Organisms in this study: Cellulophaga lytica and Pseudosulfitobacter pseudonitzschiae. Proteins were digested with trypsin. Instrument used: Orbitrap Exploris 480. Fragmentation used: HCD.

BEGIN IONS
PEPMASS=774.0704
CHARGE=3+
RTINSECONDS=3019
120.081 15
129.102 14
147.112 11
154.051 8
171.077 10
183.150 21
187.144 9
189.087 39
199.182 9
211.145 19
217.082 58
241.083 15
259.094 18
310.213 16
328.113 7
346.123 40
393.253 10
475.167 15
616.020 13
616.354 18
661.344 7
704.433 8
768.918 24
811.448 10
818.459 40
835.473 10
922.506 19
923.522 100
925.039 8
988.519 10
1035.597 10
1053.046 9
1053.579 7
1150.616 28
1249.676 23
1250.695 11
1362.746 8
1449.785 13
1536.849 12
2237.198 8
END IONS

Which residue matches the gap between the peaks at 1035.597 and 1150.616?
Observed 115.019, residue mass 115.027, matched to aspartate (D).

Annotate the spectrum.
147.112 [y1], 704.433 [y7], 835.473 [y8], 922.506 [y9], 1035.597 [y10], 1150.616 [y11], 1249.676 [y12], 1362.746 [y13], 1449.785 [y14], 1536.849 [y15], 768.918 [y15²⁺], 818.459 [y16²⁺], 923.522 [y18²⁺], 217.082 [b2], 346.123 [b3], 475.167 [b4], 129.102 [y1-H2O], 328.113 [b3-H2O], 189.087 [a2], 183.150 [internal PI-CO], 211.145 [internal PI], 241.083 [internal EE-H2O], 259.094 [internal EE], 310.213 [internal PIV]

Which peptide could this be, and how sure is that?
SEEEPIVSSLVDLSMAASKLSK (confident)

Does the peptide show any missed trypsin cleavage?
1, namely after K19.

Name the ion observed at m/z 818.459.
m/z 818.459 is labelled y16²⁺, which refers to the last 16 residues (VSSLVDLSMAASKLSK), charge 2+.

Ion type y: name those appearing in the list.
y1, y7, y8, y9, y10, y11, y12, y13, y14, y15, y16 and y18.